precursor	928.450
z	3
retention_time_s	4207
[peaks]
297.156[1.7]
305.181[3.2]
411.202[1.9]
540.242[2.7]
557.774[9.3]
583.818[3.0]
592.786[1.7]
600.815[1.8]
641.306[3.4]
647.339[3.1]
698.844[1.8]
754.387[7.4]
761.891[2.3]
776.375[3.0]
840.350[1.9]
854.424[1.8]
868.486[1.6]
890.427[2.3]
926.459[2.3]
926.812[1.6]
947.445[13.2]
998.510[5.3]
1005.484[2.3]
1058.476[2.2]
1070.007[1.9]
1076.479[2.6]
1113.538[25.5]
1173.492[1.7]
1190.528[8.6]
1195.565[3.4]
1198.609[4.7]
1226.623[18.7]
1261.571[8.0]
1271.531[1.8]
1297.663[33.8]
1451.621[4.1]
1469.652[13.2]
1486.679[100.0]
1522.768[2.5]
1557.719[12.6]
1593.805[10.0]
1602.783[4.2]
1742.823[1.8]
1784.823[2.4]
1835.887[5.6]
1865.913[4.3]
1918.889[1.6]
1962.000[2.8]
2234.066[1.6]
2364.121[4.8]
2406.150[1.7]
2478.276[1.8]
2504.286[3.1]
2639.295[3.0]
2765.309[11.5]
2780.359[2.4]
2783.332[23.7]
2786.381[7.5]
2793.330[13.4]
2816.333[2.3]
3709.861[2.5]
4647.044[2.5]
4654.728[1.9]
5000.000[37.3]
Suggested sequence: FLHDQILMDIAPQANEGNENIDGTK
Confidence in the match: 0.99
Mods: none
Formula: C119H187N33O42S
Bonds covered: 15 of 24
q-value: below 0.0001
Neutral mass: 2782.328 Da
Residues whose order the peaks leave open: F1-Q5, L7-M8, P12-Q13, N20-I21, G23-K25
Peak assignments:
int(APQ) 297.16
y3 305.18
int(PQAN) 411.20
int(PQANE) 540.24
b5 641.31
y6 647.34
b6 754.39
b13 2+ 761.89
y7 776.38
b15 2+ 854.42
y8 890.43
y9 947.45
b8 998.51
y10-H2O 1058.48
y10 1076.48
b9 1113.54
y11-NH3 1173.49
y11 1190.53
b10 1226.62
y12 1261.57
b11 1297.66
y14-NH3 1469.65
y14 1486.68
b13 1522.77
y15 1557.72
b14 1593.81
b21 2364.12
prec 2783.33

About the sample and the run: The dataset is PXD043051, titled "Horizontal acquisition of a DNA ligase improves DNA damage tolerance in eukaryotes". Derived from Adineta vaga. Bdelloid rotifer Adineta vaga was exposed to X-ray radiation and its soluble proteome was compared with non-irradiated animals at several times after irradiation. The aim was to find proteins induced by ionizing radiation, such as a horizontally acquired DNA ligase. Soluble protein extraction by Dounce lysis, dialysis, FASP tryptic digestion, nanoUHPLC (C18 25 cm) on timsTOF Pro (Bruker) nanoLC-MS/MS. Sample conditions: material: whole animal soluble protein extract. Proteins were digested with trypsin. These spectra were measured on timsTOF Pro.